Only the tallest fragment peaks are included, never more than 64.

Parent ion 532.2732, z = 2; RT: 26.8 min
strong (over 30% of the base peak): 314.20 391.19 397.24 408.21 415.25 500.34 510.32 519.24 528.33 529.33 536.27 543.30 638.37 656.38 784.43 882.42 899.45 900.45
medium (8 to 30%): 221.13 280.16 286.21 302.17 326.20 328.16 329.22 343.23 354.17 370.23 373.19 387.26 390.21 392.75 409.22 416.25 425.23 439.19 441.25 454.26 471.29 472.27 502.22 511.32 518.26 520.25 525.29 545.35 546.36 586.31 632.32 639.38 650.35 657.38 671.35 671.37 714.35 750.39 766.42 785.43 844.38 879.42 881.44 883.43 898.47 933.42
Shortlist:
1. IAETLQQNF | very high
Precursor mass error: -2.6 ppm
Share of listed intensity explained: 52%
Protein match: Interphotoreceptor matrix proteoglycan 2 (IMPG2, Q9BZV3)
Neutral mass: 1062.532 Da
Assigned peaks: 280.16: y2 +NF | 408.21: y3 +Q | 536.27: y4 +Q | 750.39: y6 +TL | 879.42: y7 +E | 314.20: b3 +IAE | 415.25: b4 +T | 528.33: b5 +L | 656.38: b6 +Q | 784.43: b7 +Q | 898.47: b8 +N | 390.21: y3-H2O | 632.32: y5-NH3 | 933.42: y8-NH3 | 397.24: b4-H2O | 510.32: b5-H2O | 638.37: b6-H2O | 766.42: b7-H2O | 881.44: b8-NH3 | 286.21: a3 | 387.26: a4 | 409.22: y3 isotope | 416.25: b4 isotope | 511.32: b5-H2O isotope | 657.38: b6 isotope | 785.43: b7 isotope

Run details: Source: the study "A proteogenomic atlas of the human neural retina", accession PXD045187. Origin (species): Homo sapiens. Sample conditions: material: neural retina; clinical group: healthy (no visual impairment). Proteolysis: chymotrypsin. The instrument in this experiment was timsTOF Pro 2. The fragment scans are low resolution (about ±0.5 m/z).